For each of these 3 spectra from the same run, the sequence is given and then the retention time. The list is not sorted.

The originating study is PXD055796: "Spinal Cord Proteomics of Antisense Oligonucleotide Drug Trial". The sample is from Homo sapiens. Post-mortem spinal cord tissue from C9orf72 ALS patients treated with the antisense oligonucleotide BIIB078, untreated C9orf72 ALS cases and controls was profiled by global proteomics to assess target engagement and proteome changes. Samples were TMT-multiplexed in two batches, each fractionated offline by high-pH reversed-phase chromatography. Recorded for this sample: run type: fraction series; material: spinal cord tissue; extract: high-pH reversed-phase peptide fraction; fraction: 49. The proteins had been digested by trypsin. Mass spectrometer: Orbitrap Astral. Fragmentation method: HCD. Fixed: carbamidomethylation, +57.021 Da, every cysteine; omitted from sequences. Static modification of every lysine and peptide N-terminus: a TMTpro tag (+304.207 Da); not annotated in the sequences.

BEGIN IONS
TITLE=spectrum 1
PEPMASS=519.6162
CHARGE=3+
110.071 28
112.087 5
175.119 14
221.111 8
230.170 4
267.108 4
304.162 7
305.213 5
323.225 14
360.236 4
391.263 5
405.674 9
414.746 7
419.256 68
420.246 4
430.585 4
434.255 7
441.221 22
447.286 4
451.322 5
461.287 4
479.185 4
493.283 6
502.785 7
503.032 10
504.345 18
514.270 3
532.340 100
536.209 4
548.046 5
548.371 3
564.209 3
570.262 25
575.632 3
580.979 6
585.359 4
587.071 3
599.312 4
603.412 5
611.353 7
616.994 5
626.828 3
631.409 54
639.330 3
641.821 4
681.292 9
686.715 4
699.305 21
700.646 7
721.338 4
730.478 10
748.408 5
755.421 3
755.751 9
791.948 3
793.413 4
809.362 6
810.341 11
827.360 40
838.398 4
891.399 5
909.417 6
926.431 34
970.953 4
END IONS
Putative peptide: NLVVQEEHER
Probability: 99%
Peak labels: imm H at 110.071; imm R-NH3 at 112.087; y(1) at 175.119; y(3)++ at 221.111; EH internal at 267.108; y(2) at 304.162; intact tag at 305.213; a(1) at 391.263; y(6)-NH3++ at 405.674; b(1) at 419.256; y(3) at 441.221; a(2) at 504.345; b(2) at 532.340; y(4) at 570.262; a(3) at 603.412; b(3) at 631.409; y(5)-H2O at 681.292; y(5) at 699.305; b(4) at 730.478; y(6)-NH3 at 810.341; y(6) at 827.360; y(7) at 926.431
RT (min): 1.8

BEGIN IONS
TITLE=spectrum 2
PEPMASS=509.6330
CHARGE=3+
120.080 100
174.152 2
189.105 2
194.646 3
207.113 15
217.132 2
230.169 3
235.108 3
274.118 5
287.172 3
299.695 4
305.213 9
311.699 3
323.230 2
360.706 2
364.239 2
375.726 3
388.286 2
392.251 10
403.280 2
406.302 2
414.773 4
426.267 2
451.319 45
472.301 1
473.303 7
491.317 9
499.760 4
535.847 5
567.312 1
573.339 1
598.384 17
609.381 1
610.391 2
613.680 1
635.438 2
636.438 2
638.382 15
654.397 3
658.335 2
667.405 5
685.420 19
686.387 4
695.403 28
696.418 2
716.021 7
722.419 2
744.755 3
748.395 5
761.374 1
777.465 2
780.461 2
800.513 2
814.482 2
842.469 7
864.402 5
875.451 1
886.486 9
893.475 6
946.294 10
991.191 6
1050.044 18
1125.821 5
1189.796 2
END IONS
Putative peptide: SVFGFSFK
Probability: 99%
Peak labels: imm F at 120.080; FS-CO internal at 207.113; FS internal at 235.108; y(2)++ at 299.695; intact tag at 305.213; b(1) at 392.251; y(1) at 451.319; b(2)-H2O at 473.303; b(2) at 491.317; y(2) at 598.384; a(3) at 610.391; b(3) at 638.382; y(3)-H2O at 667.405; y(3) at 685.420; b(4) at 695.403; y(4)-H2O at 814.482; b(5) at 842.469
RT (min): 12.2

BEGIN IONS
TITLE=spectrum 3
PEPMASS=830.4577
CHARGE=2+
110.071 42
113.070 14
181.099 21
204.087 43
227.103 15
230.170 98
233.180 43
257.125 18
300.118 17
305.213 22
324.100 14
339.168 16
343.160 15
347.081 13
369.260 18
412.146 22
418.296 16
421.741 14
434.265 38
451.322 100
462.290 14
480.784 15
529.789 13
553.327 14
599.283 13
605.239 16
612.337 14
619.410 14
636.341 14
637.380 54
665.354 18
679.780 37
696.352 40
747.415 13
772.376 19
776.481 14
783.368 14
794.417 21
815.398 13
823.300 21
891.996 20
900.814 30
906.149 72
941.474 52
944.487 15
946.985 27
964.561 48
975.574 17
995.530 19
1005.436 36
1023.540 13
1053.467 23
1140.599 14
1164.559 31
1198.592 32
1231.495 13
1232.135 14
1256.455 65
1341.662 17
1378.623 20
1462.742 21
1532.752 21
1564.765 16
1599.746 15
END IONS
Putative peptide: EFDVVEGEK
Probability: 90%
Peak labels: intact tag at 305.213; b(1) at 434.265; y(1) at 451.322; a(2) at 553.327; y(3) at 637.380; b(3) at 696.352; y(6) at 964.561; b(6) at 1023.540
RT (min): 6.5